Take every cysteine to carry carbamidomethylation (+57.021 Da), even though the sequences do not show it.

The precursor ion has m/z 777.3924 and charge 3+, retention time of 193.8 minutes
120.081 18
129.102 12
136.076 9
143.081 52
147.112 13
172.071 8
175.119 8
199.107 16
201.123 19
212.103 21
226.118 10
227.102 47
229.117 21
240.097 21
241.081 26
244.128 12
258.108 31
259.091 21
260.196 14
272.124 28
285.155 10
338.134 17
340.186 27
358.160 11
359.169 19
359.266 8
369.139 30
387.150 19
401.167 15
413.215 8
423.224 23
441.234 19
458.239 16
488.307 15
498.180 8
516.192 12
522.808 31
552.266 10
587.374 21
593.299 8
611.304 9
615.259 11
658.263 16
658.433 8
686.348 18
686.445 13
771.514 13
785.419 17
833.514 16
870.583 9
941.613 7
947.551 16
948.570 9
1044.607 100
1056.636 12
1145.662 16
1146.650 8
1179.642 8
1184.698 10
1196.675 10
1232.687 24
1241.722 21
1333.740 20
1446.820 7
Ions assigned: 147.112 y1, 260.196 y2, 359.266 y3, 488.307 y4, 587.374 y5, 686.445 y6, 833.514 y7, 947.551 y8, 1044.607 y9, 522.808 y9^2+, 1145.662 y10, 1232.687 y11, 1333.740 y12, 1446.820 y13, 143.081 b1, 272.124 b2, 401.167 b3, 658.263 b5, 129.102 y1-H2O, 244.128 a2, 199.107 TP internal, 201.123 VE-CO internal, 212.103 PN internal, 227.102 EP internal, 229.117 VE internal, 240.097 EQ-H2O internal, 241.081 EE-H2O internal, 258.108 EQ internal, 259.091 EE internal, 340.186 PEL internal, 359.169 PNF internal, 369.139 EEQ-H2O internal, 387.150 EEQ internal, 441.234 PELT internal, 458.239 PNFV internal, 516.192 EEQE internal, 686.348 PNFVVE internal, 120.081 imm F
Top candidate: [+43.0058]-VEEQEPELTSTPNFVVEVIK (prob. 99%)
Molecular formula: C103H164N24O37
Calculated monoisotopic mass: 2329.1689 Da
Mass error: -5.8 ppm
Explained intensity: 75%
Bonds covered: 17 of 19
Organism: Homo sapiens
Stretches of unproven order: Q4-E5, P6-E7

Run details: The sample analysed here came from Homo sapiens. Sample details: run type: fraction series; strain: HEK293; material: cells; dose: 250 µg peptide; fraction: 01. Protein cleavage by trypsin. Fragmented using HCD.